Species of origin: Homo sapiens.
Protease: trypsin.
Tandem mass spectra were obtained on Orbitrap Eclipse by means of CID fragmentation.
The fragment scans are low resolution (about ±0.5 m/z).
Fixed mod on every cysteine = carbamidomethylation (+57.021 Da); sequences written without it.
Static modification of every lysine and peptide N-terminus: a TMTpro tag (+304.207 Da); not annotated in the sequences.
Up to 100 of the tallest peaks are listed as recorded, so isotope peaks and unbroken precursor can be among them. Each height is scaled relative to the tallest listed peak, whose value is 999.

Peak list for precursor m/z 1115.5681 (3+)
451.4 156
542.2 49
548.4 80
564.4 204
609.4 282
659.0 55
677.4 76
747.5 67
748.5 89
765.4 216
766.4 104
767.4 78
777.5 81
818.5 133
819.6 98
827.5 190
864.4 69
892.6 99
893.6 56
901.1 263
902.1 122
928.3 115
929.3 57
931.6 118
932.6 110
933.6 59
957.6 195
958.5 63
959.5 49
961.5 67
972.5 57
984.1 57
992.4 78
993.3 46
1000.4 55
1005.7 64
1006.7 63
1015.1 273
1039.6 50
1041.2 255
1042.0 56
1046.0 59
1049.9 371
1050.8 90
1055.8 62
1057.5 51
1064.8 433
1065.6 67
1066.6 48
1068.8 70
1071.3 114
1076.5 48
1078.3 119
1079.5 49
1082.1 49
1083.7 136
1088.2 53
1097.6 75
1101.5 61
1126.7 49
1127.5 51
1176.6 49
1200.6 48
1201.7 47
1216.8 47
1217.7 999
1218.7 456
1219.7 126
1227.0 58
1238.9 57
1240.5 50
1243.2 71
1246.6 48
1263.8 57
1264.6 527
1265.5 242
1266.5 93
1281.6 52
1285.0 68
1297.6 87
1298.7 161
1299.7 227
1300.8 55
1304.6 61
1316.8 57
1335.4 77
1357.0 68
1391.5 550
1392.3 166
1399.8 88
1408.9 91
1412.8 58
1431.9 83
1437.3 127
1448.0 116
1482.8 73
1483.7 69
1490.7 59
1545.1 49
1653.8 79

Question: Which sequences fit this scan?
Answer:
#1 NVGM(+15.99)SYEYPEYFLDVPDLDNVIK (confidence 0.99)

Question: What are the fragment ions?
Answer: 451.4 is y1, 564.4 is y2, 609.4 is y8²⁺, 777.5 is y4, 818.5 is b11-H2O²⁺, 827.5 is b11²⁺, 892.6 is y5, 893.6 is y5 13C, 901.1 is b12²⁺, 928.3 is y13²⁺, 957.6 is b13²⁺, 972.5 is b6, 1005.7 is y6, 1015.1 is b14²⁺, 1041.2 is y15²⁺, 1064.8 is b15²⁺, 1083.7 is b7-H2O, 1101.5 is b7, 1217.7 is y8, 1218.7 is y8 13C, 1246.6 is b8-H2O, 1264.6 is b8, 1265.5 is b8 13C, 1299.7 is y9-NH3, 1300.8 is y9-NH3 13C, 1316.8 is y9, 1391.5 is b21²⁺, 1431.9 is y10, 1448.0 is b22²⁺, 1490.7 is b10, 1545.1 is y11, 1653.8 is b11

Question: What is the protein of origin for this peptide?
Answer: Very-long-chain 3-oxoacyl-CoA reductase (HSD17B12, Q53GQ0), residues 133 to 155.

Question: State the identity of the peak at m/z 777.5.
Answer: The signal at m/z 777.5 corresponds to y4, namely the last 4 residues (NVIK), charge 1+.